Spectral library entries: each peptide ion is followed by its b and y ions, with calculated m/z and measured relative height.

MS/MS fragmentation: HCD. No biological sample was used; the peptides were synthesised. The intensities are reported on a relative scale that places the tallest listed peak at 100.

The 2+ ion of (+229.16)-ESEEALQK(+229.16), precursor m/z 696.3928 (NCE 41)
359.213 / 54.0 b1;
376.276 / 56.0 y1;
446.245 / 26.0 b2;
504.334 / 45.0 y2;
575.287 / 35.0 b3;
617.418 / 32.0 y3;
688.456 / 27.0 y4;
704.330 / 97.0 b4;
775.367 / 100.0 b5;
817.498 / 10.0 y5;
888.451 / 55.0 b6;
946.541 / 17.0 y6;
1016.510 / 39.0 b7;
1033.573 / 38.0 y7

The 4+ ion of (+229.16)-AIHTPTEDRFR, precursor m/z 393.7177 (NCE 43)
175.119 / 26.0 y1;
239.648 / 19.0 y3++;
276.179 / 7.0 b3++;
297.161 / 16.0 y4++;
301.207 / 100.0 b1;
322.187 / 17.0 y2;
326.703 / 3.0 b4++;
361.683 / 2.0 y5++;
412.206 / 9.0 y6++;
414.291 / 72.0 b2;
460.733 / 13.0 y7++;
478.288 / 3.0 y3;
511.257 / 1.0 y8++;
551.350 / 4.0 b3

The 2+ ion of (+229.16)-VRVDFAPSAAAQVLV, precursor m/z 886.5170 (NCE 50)
118.086 / 4.9 y1;
231.170 / 16.4 y2;
329.239 / 26.2 b1;
485.340 / 18.0 b2;
507.800 / 52.5 b7++;
529.334 / 3.3 y5;
551.316 / 100.0 b8++;
584.408 / 9.8 b3;
586.835 / 34.4 b9++;
622.353 / 13.1 b10++;
699.435 / 86.9 b4;
846.503 / 26.2 b5;
917.541 / 36.1 b6;
1101.625 / 9.8 b8;
1172.662 / 6.6 b9;
1243.700 / 3.3 b10

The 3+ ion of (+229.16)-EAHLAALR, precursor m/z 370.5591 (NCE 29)
175.119 / 23.0 y1;
272.184 / 4.0 y5++;
284.158 / 65.0 b3++;
288.203 / 5.0 y2;
340.700 / 14.0 b4++;
359.213 / 6.0 b1;
359.240 / 26.0 y3;
376.219 / 11.0 b5++;
411.737 / 5.0 b6++;
430.277 / 100.0 y4;
543.361 / 55.0 y5;
567.309 / 60.0 b3;
680.420 / 1.0 y6

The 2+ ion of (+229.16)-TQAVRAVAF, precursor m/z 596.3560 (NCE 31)
166.086 / 33.0 y1;
237.123 / 43.0 y2;
331.218 / 34.0 b1;
336.192 / 3.0 y3;
393.245 / 70.0 b5++;
428.764 / 25.0 b6++;
459.276 / 21.0 b2;
478.298 / 66.0 b7++;
513.817 / 100.0 b8++;
530.314 / 61.0 b3;
563.330 / 11.0 y5;
629.382 / 44.0 b4;
662.398 / 12.0 y6;
733.436 / 31.0 y7;
861.494 / 53.0 y8;
955.589 / 6.0 b7;
1026.626 / 5.0 b8

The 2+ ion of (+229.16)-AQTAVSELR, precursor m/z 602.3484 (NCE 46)
175.119 / 100.0 y1;
288.203 / 50.0 y2;
301.207 / 38.0 b1;
417.246 / 3.0 y3;
429.266 / 22.0 b2;
504.278 / 5.0 y4;
530.314 / 30.0 b3;
601.351 / 40.0 b4;
603.346 / 3.0 y5;
674.383 / 5.0 y6;
700.419 / 15.0 b5;
775.431 / 12.0 y7;
787.451 / 8.0 b6;
903.489 / 3.0 y8;
916.494 / 3.0 b7